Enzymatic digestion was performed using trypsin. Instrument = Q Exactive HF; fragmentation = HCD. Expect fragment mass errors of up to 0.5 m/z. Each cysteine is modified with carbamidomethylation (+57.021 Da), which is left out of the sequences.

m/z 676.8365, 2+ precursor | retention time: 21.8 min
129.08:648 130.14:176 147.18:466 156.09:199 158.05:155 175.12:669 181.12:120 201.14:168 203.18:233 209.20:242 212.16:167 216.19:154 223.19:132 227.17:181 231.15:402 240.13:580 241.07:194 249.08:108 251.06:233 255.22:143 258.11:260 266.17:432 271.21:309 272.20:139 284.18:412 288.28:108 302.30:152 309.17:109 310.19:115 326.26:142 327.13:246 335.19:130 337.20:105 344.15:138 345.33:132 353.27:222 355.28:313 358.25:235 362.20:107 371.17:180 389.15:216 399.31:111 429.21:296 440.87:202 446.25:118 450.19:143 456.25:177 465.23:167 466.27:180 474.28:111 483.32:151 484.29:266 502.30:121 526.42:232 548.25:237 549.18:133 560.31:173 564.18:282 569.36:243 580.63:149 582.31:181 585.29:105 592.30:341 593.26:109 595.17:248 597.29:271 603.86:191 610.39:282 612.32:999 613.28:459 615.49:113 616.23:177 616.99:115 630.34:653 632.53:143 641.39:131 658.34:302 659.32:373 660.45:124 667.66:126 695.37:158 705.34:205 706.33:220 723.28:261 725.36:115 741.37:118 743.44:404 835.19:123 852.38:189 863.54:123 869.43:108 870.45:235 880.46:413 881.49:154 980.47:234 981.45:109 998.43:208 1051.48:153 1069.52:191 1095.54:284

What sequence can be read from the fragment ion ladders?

Precursor: m/z 676.8365; charge: 2+; neutral mass: 1351.658 Da.

y ladder from the C-terminus, baseline water + proton = 19.018:
y1 147.18: +128.16 = K/Q
y2 284.18: +137.00 = H
y3 355.28: +71.10 = A
y4 483.32: +128.04 = K/Q
y5 630.34: +147.02 = F
y6 743.44: +113.10 = L/I
y7 880.46: +137.02 = H
y9 1095.54: +215.08 = a gap (could be K/Q + S, or N + T, in either order)
Delta (MH+ - last y): 257.13 = a gap (could be A + W, or C(+57.02) + P, or E + K/Q, or R + T, in either order)

The b series is read from the N-terminus and starts from a proton (1.007):
b2 258.11: +257.10 = a gap (could be A + W, or C(+57.02) + P, or E + K/Q, or R + T, in either order)
b? 723.28: +465.17 = residues left unassigned
b? 870.45: +147.17 = F
b? 998.43: +127.98 = K/Q
b? 1069.52: +71.09 = A
Gap from the last b ion to MH+ - H2O: 265.14 = a gap (could be H + K/Q, in either order)

Combined: (257.10 Da)(215.08 Da)HLF(K/Q)AH(K/Q). These steps give only the mass of each gap. L stands for leucine or isoleucine, which have the same mass.

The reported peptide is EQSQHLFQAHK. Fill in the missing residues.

257.10 Da is EQ, whose residues add up to 257.101.
215.08 Da is SQ, whose residues add up to 215.091.
Whole peptide: calculated 1351.663 Da, measured 1351.658.

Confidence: near certain, 99%
Labelled peaks:
y1-H2O+	129.08
y1+	147.18
b2-H2O+	240.13
b2+	258.11
y2-H2O+	266.17
y2+	284.18
b3-H2O+	327.13
y3-H2O+	337.20
y3+	355.28
y7++	440.87
b4-NH3+	456.25
y4-H2O+	465.23
y4-NH3+	466.27
y4+	483.32
y9++	548.25
b5-H2O+	592.30
y10++	612.32
y5+	630.34
b6-H2O+	705.34
b6-NH3+	706.33
b6+	723.28
y6+	743.44
b7-H2O+	852.38
b7+	870.45
y7+	880.46
y7+ isotope	881.49
b8-H2O+	980.47
b8+	998.43
b9-H2O+	1051.48
b9+	1069.52
y9+	1095.54